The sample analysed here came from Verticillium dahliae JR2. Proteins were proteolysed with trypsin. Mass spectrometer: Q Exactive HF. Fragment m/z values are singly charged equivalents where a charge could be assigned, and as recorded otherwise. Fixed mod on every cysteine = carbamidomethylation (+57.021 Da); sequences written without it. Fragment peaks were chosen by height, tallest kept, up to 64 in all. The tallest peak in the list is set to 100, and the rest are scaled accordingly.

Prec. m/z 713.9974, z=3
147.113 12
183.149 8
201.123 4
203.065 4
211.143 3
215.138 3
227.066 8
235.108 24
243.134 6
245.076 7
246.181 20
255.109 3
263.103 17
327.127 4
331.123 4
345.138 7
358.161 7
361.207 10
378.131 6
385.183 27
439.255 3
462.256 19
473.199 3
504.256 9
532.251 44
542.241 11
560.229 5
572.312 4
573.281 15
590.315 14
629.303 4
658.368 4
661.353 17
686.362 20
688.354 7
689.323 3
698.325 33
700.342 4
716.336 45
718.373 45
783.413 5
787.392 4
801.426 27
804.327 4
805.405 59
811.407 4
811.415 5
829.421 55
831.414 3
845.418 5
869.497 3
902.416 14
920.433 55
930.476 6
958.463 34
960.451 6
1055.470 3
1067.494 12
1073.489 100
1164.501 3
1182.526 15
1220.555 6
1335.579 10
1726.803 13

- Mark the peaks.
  {"147.11": "y1", "246.18": "y2", "361.21": "y3", "462.26": "y4", "590.32": "y5", "661.35": "y6", "718.37": "y7", "805.41": "y8", "920.43": "y9", "1067.49": "y10", "1182.53": "y11", "385.18": "b3", "532.25": "b4", "629.30": "b5", "716.34": "b6", "829.42": "b7", "958.46": "b8", "1073.49": "b9", "1220.56": "b10", "1335.58": "b11", "787.39": "y8-H2O", "902.42": "y9-H2O", "698.33": "b6-H2O", "811.41": "b7-H2O", "1055.47": "b9-H2O", "504.26": "a4", "801.43": "a7", "201.12": "int SL", "203.07": "int DS", "215.14": "int LE-CO", "227.07": "int ED-H2O", "235.11": "int DF-CO", "243.13": "int LE", "245.08": "int ED", "263.10": "int DF", "327.13": "int QTD-H2O", "331.12": "int DSGA", "345.14": "int QTD", "358.16": "int LED", "378.13": "int DFD"}

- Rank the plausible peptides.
  [Acetyl]-ADRFPSLEDFDSGAQTDVK (confident, 99%)

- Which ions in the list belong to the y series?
  y1, y2, y3, y4, y5, y6, y7, y8, y9, y10 and y11.

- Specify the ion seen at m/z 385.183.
  Peak m/z 385.183 -> b3: the first 3 residues (ADR), charge 1+.